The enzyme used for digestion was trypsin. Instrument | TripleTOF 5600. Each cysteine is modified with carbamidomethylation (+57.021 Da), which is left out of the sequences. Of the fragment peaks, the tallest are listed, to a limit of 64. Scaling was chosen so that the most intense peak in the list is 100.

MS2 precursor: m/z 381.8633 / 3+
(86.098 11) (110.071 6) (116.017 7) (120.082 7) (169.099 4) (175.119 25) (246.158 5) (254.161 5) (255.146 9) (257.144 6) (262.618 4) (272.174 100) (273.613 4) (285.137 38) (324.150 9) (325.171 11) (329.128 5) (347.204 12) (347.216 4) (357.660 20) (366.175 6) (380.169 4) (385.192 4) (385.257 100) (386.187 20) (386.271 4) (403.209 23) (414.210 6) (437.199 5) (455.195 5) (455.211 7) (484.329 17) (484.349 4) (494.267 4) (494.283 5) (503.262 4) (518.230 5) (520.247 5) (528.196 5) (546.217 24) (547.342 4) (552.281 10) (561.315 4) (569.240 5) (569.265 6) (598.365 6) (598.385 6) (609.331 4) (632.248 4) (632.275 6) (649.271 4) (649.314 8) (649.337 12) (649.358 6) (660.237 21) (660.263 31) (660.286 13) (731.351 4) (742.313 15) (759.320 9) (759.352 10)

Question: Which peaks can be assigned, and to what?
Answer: 175.12 y1 +R; 272.17 y2 +P; 385.26 y3 +L; 484.33 y4 +V; 598.37 y5 +N; 285.14 b2 +HF; 386.19 b3 +T; 546.22 b4 +C; 273.61 b4^2+; 660.26 b5 +N; 759.32 b6 +V; 380.17 b6^2+; 254.16 y2-H2O; 255.15 y2-NH3; 742.31 b6-NH3; 257.14 a2; 86.10 L/I immonium; 110.07 H immonium; 120.08 F immonium

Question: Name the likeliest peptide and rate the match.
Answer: HFTCNVLPR - 0.99

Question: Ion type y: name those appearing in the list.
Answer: y1, y2, y3, y4 and y5.

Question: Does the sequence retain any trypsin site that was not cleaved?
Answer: Zero.

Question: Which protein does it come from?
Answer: 1,4-alpha-glucan-branching enzyme (GBE1, Q04446), residues 218 to 226.

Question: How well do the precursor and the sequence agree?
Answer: The calculated m/z is 381.8624, so the error is +2.2 ppm.